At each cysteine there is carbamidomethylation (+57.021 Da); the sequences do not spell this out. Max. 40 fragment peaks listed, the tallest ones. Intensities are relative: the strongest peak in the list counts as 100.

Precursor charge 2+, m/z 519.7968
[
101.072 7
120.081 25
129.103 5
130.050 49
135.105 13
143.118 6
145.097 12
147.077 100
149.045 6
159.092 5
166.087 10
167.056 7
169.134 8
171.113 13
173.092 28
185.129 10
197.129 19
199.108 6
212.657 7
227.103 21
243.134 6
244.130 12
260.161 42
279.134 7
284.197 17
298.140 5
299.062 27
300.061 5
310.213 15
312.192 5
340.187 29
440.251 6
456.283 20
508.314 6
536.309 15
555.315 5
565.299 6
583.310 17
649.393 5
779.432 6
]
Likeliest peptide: TAAPQ(+0.98)LPVIQ
Conf.: 95%
Could also be: n/a
PTMs: deamidation on Q5; Precursor mass error: +3.2 ppm; Share of listed intensity explained: 71%; Backbone bonds with an ion: 5 of 9; Precursor neutral mass: 1037.579 Da
Marked peaks:
ion	m/z
y1 +Q	147.077
y2 +I	260.161
y4 +PV	456.283
b2 +TA	173.092
b3 +A	244.130
b6 +PQ(+0.98)L	583.310
b8 +PV	779.432
y1-NH3	130.050
y2-NH3	243.134
b6-H2O	565.299
a2	145.097
a6	555.315
int(PV-CO)	169.134
int(PV)	197.129
int(PQ(+0.98)-CO)	199.108
int(PQ(+0.98))	227.103
int(APQ(+0.98))	298.140
int(LPV)	310.213
int(PQ(+0.98)L)	340.187
int(PQ(+0.98)LPV)	536.309
int(PQ(+0.98)LPVI)	649.393
imm Q	101.072

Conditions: Source species: Legionella pneumophila. Protease used: trypsin. Peptides were fragmented with HCD and the spectra were recorded on Q Exactive.